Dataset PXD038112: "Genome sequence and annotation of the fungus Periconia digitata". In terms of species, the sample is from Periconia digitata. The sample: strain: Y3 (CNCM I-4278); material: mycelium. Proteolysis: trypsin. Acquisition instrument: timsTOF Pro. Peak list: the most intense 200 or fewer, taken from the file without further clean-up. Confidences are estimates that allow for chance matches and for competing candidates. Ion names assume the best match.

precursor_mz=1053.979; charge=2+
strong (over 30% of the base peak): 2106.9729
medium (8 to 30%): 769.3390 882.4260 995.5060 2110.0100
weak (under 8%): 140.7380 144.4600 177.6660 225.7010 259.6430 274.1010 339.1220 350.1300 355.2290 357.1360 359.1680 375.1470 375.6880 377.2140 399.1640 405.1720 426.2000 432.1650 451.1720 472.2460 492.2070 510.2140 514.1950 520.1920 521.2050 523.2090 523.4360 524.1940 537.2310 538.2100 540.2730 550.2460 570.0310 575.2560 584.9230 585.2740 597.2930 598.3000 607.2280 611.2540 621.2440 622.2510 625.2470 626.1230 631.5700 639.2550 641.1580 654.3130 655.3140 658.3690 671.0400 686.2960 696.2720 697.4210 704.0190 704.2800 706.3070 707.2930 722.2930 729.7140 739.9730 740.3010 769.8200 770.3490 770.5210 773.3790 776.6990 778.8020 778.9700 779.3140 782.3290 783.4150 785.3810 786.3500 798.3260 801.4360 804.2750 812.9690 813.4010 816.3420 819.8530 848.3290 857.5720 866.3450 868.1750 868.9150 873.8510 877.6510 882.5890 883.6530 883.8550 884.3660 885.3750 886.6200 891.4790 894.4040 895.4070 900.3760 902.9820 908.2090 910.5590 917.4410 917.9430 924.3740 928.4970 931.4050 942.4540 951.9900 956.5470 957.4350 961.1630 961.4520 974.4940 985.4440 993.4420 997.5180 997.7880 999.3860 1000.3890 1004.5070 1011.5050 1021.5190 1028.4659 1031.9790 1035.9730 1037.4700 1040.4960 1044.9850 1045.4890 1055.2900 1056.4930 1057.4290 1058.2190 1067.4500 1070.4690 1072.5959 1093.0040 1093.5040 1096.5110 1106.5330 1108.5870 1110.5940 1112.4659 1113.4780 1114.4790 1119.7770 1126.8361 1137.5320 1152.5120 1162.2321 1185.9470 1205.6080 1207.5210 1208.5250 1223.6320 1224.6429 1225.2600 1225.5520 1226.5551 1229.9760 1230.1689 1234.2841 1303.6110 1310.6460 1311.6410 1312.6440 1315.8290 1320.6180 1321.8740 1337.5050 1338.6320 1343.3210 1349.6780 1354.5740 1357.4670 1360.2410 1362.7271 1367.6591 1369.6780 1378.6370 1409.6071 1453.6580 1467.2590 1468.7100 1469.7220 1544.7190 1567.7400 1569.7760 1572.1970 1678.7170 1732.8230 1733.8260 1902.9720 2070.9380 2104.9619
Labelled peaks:
mz,ion
377.2140,y3
540.2730,y4
597.2930,y5
654.3130,y6
769.3390,y7
882.4260,y8
995.5060,y9
1108.5870,y10
1223.6320,y11
1310.6460,y12
1367.6591,y13
1468.7100,y14
1569.7760,y15
785.3810,y15++
1732.8230,y16
917.4410,y17++
274.1010,b3
375.1470,b4
538.2100,b5
639.2550,b6
740.3010,b7
884.3660,b9
999.3860,b10
1112.4659,b11
1225.5520,b12
1338.6320,b13
1453.6580,b14
1205.6080,y11-H2O
1349.6780,y13-H2O
357.1360,b4-H2O
520.1920,b5-H2O
621.2440,b6-H2O
722.2930,b7-H2O
779.3140,b8-H2O
866.3450,b9-H2O
1207.5210,b12-H2O
1320.6180,b13-H2O
510.2140,a5
1044.9850,p-H2O++
2106.9729,p
598.3000,y5 iso1
622.2510,b6-H2O iso1
655.3140,y6 iso1
770.3490,y7 iso1
885.3750,b9 iso1
917.9430,y17++ iso1
1000.3890,b10 iso1
1045.4890,p-H2O++ iso1
1224.6429,y11 iso1
1226.5551,b12 iso1
1311.6410,y12 iso1
1312.6440,y12 iso2
1469.7220,y14 iso1
1733.8260,y16 iso1
Match: DASTYTTGSDLLIDGGYTTR (confidence 0.99)
Modifications: none
Molecular formula: C89H139N23O36
Theoretical neutral mass: 2105.9753 Da
Share of listed intensity explained: 68%
Organism: Periconia digitata
Observed mass: 2105.943 Da